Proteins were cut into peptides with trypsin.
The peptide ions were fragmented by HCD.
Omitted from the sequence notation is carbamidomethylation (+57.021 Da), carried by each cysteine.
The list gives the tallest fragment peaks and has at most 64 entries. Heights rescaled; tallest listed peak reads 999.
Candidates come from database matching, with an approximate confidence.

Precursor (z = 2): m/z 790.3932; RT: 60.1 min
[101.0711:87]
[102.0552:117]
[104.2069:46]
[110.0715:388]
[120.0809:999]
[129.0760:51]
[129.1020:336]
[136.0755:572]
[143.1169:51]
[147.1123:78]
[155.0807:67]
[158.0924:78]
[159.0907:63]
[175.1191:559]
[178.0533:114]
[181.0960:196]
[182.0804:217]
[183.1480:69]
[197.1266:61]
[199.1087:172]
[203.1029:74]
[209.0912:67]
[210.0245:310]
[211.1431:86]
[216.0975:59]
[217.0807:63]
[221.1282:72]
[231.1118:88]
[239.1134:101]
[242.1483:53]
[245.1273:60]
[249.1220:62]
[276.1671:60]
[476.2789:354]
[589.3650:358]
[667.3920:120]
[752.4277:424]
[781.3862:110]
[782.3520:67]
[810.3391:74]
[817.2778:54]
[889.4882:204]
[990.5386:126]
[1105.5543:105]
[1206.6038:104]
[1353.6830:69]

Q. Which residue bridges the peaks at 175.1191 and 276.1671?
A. For a gap of 101.0480, the match is threonine (T), with residue mass 101.0477.

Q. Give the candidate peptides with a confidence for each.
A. EPFTDTHYLSLTR (secure)

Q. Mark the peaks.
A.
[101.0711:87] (?)
[102.0552:117] (a1)
[104.2069:46] (?)
[110.0715:388] (immonium H)
[120.0809:999] (immonium F)
[129.0760:51] (?)
[129.1020:336] (?)
[136.0755:572] (immonium Y)
[143.1169:51] (?)
[147.1123:78] (?)
[155.0807:67] (?)
[158.0924:78] (y1-NH3)
[159.0907:63] (?)
[175.1191:559] (y1)
[178.0533:114] (?)
[181.0960:196] (?)
[182.0804:217] (?)
[183.1480:69] (?)
[197.1266:61] (?)
[199.1087:172] (a2)
[203.1029:74] (?)
[209.0912:67] (b2-H2O)
[210.0245:310] (?)
[211.1431:86] (?)
[216.0975:59] (?)
[217.0807:63] (int TD)
[221.1282:72] (int FT-CO)
[231.1118:88] (int FT-H2O)
[239.1134:101] (int TH)
[242.1483:53] (?)
[245.1273:60] (int PF)
[249.1220:62] (int FT)
[276.1671:60] (y2)
[476.2789:354] (y4)
[589.3650:358] (y5)
[667.3920:120] (?)
[752.4277:424] (y6)
[781.3862:110] (prec-H2O 2+)
[782.3520:67] (?)
[810.3391:74] (b7-H2O)
[817.2778:54] (?)
[889.4882:204] (y7)
[990.5386:126] (y8)
[1105.5543:105] (y9)
[1206.6038:104] (y10)
[1353.6830:69] (y11)

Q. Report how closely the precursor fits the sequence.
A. Against the calculated m/z of 790.3912, the error is +2.5 ppm.